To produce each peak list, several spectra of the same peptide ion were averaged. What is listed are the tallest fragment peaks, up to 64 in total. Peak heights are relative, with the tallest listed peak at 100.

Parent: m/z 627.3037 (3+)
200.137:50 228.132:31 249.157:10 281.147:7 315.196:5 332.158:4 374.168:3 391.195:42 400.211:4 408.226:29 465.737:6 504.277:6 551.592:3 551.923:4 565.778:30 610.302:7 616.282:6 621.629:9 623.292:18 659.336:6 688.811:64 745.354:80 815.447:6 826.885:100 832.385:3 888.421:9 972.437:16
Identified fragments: 315.196: y6^2, 815.447: y8, 408.226: y8^2, 465.737: y9^2, 565.778: y11^2, 623.292: y12^2, 688.811: y13^2, 745.354: y14^2, 826.885: y15^2, 551.592: y15^3, 228.132: b2, 391.195: b3, 504.277: b4, 374.168: b3-NH3, 200.137: a2, 621.629: precursor-NH3^3, 551.923: y15^3 iso1
Peptide call: NLYIMDAEDGEAGGIRR, 0.99
Elemental formula: C78H126N24O28S | Share of listed intensity explained: 87%

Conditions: Sample species: Zea mays. Dissociation method: CID.